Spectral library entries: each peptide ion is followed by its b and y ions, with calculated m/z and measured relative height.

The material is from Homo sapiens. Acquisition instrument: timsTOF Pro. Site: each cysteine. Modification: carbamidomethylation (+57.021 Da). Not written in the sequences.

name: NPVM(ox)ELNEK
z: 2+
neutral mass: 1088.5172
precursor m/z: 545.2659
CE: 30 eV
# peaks
* 276.155[19] (y2)
* 311.171[20] (b3)
* 390.198[29] (y3)
* 458.207[14] (b4)
* 503.282[100] (y4)
* 632.325[25] (y5)
* 700.333[10] (b6)
* 779.360[59] (y6)
* 878.429[27] (y7)
* 975.482[19] (y8)

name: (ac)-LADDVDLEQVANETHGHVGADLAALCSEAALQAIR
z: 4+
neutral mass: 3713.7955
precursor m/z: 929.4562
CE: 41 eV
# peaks
* 227.139[42] (b2)
* 288.203[68] (y2)
* 342.166[46] (b3)
* 359.240[54] (y3)
* 457.193[56] (b4)
* 487.299[71] (y4)
* 556.261[85] (b5)
* 559.785[86] (y10++)
* 600.383[82] (y5)
* 616.327[51] (y11++)
* 651.845[20] (y12++)
* 671.288[50] (b6)
* 671.420[91] (y6)
* 742.457[100] (y7)
* 784.372[22] (b7)
* 801.419[26] (y15++)
* 836.938[25] (y16++)
* 871.500[59] (y8)
* 913.415[34] (b8)
* 958.532[45] (y9)
* 993.464[41] (b18++)
* 1021.974[42] (b19++)
* 1041.474[8] (b9)
* 1057.493[32] (b20++)
* 1118.562[50] (y10)
* 1171.548[14] (b22++)
* 1207.067[27] (b23++)
* 1242.585[28] (b24++)
* 1299.128[24] (b25++)
* 1302.683[18] (y12)
* 1373.721[46] (y13)
* 1379.143[23] (b26++)
* 1422.659[32] (b27++)
* 1466.223[18] (y28++)
* 1558.217[32] (b30++)
* 1614.759[16] (b31++)

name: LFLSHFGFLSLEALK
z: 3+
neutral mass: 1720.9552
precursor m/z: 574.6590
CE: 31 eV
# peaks
* 260.197[30] (y2)
* 261.160[47] (b2)
* 460.277[22] (y4)
* 461.276[64] (b4)
* 573.361[48] (y5)
* 575.308[100] (b10++)
* 598.335[10] (b5)
* 631.351[35] (y11++)
* 631.850[77] (b11++)
* 660.393[64] (y6)
* 674.867[49] (y12++)
* 696.372[28] (b12++)
* 731.409[30] (y13++)
* 731.890[38] (b13++)
* 745.403[63] (b6)
* 773.477[75] (y7)
* 802.425[67] (b7)
* 804.943[80] (y14++)
* 920.545[31] (y8)
* 949.493[52] (b8)
* 977.567[60] (y9)
* 1124.635[81] (y10)
* 1149.609[10] (b10)

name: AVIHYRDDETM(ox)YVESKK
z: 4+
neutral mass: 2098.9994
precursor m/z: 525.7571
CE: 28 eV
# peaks
* 275.208[7] (y2)
* 284.197[60] (b3)
* 362.240[75] (y3)
* 421.256[42] (b4)
* 491.282[45] (y4)
* 501.252[31] (y8++)
* 550.262[100] (b9++)
* 590.351[20] (y5)
* 600.786[38] (b10++)
* 674.304[39] (b11++)
* 753.414[16] (y6)
* 755.835[45] (b12++)
* 840.383[53] (y13++)
* 908.912[29] (y14++)

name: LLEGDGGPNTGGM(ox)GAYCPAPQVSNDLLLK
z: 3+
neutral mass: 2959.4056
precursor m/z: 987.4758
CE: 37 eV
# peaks
* 373.281[46] (y3)
* 563.827[100] (y10++)
* 647.872[38] (y12++)
* 727.887[36] (y13++)
* 802.467[28] (y7)
* 853.405[45] (b9)
* 873.448[39] (y16++)
* 901.535[36] (y8)
* 954.453[55] (b10)
* 1126.647[21] (y10)
* 1217.080[11] (y24++)
* 1294.737[41] (y12)
* 1506.653[35] (b16)

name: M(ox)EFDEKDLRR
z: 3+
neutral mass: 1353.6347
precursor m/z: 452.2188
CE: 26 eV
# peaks
* 222.656[31] (y3++)
* 331.220[25] (y2)
* 408.738[100] (y6++)
* 424.154[16] (b3)
* 444.304[17] (y3)
* 466.251[28] (y7++)
* 539.181[3] (b4)
* 539.786[59] (y8++)
* 559.331[8] (y4)
* 604.307[32] (y9++)
* 687.426[24] (y5)
* 816.469[13] (y6)
* 931.496[9] (y7)

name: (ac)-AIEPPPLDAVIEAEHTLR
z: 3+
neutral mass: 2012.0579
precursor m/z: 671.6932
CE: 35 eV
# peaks
* 227.139[49] (b2)
* 389.251[50] (y3)
* 526.310[31] (y4)
* 550.287[32] (b5)
* 726.389[24] (y6)
* 780.923[61] (y14++)
* 829.449[100] (y15++)
* 855.432[41] (y7)
* 968.516[8] (y8)
* 1067.584[38] (y9)
* 1138.621[7] (y10)

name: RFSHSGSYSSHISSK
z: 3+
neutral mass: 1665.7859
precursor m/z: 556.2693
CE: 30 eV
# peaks
* 321.177[60] (y3)
* 391.209[80] (b3)
* 434.261[94] (y4)
* 461.712[26] (b8++)
* 528.268[74] (b4)
* 570.270[100] (y11++)
* 571.320[55] (y5)
* 658.352[58] (y6)
* 745.384[98] (y7)
* 1052.501[24] (y10)

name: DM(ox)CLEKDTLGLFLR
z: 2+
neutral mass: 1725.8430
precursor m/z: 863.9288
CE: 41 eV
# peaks
* 263.070[58] (b2)
* 423.100[47] (b3)
* 435.271[76] (y3)
* 536.184[47] (b4)
* 548.355[46] (y4)
* 605.377[82] (y5)
* 665.227[78] (b5)
* 718.461[61] (y6)
* 793.322[38] (b6)
* 819.509[28] (y7)
* 908.349[100] (b7)
* 934.536[23] (y8)
* 1062.631[90] (y9)
* 1191.673[50] (y10)
* 1304.757[27] (y11)
* 1439.655[25] (b12)

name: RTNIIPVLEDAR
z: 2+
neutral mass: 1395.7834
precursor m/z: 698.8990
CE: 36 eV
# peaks
* 246.156[42] (y2)
* 361.183[78] (y3)
* 372.199[33] (b3)
* 485.283[41] (b4)
* 490.226[36] (y4)
* 598.367[63] (b5)
* 603.310[28] (y5)
* 702.378[30] (y6)
* 794.488[100] (b7)
* 799.431[34] (y7)
* 907.572[34] (b8)
* 912.515[26] (y8)
* 1036.615[15] (b9)
* 1139.642[28] (y10)
* 1151.642[23] (b10)
* 1222.679[18] (b11)
* 1240.690[17] (y11)